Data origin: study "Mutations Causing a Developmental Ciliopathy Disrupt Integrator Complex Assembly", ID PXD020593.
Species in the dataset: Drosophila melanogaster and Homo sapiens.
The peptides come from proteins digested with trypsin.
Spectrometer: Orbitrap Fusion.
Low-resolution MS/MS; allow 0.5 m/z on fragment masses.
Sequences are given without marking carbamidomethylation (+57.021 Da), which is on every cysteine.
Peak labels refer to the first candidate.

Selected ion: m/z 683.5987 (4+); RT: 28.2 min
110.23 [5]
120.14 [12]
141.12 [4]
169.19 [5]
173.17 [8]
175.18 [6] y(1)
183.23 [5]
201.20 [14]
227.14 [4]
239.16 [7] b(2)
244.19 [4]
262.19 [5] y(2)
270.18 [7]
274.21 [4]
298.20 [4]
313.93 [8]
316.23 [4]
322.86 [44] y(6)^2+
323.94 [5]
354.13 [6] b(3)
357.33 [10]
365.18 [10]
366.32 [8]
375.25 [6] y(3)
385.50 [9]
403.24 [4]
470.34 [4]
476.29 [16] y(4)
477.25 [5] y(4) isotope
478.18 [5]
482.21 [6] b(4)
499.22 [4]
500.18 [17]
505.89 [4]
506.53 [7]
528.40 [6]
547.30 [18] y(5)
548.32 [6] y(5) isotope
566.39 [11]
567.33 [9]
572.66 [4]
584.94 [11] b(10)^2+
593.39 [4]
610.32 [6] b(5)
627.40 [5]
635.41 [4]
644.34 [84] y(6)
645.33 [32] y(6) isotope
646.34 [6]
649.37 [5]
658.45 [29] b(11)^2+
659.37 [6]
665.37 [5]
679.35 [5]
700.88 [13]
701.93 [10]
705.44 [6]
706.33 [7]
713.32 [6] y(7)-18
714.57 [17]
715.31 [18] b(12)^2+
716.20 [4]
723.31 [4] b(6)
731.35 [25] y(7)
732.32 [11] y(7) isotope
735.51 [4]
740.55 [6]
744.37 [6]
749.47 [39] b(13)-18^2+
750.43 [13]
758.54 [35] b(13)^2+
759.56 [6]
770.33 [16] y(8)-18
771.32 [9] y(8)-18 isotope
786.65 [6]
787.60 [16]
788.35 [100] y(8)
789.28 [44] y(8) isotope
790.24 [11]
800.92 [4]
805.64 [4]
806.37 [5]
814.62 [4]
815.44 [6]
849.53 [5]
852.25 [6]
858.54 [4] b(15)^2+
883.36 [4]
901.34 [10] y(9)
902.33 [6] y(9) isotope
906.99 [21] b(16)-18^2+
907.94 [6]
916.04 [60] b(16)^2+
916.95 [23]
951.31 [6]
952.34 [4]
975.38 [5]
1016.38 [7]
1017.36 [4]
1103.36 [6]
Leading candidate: HTDQKIEVCGFLSLSDIGSPATLSR (very strong)
Mods: only the fixed ones
Monoisotopic mass: 2730.3647 Da
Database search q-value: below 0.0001
Protein match: Integrator complex subunit 14 (IntS14, Q9VPY0)
Protein's organism: Drosophila melanogaster
Precursor neutral mass: 2730.366 Da
Order taken from the database: H1-T2, E7-G10, L14-S15